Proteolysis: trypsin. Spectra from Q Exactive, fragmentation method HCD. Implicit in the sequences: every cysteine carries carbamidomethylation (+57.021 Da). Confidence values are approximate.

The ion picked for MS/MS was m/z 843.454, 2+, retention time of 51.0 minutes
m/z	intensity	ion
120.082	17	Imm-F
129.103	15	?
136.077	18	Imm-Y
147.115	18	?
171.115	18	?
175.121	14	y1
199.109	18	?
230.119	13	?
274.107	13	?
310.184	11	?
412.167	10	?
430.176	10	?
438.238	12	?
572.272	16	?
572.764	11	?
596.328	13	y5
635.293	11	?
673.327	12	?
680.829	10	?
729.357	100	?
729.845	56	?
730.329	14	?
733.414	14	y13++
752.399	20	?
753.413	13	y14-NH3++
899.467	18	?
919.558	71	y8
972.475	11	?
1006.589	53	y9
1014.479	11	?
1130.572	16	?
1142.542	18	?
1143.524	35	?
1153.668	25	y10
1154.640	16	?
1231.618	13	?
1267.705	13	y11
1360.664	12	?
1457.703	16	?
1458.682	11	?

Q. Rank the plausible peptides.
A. YGPTNFSPIINHVAR [99%]

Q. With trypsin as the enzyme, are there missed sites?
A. Missed sites: 0.

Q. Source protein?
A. Copine-3 (CPNE3, O75131), residues 392 to 406.

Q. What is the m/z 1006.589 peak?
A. Ion y9 is the peak at m/z 1006.589: the last 9 residues (SPIINHVAR), charge 1+.

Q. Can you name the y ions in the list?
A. y1, y5, y8, y9, y10, y11 and y13.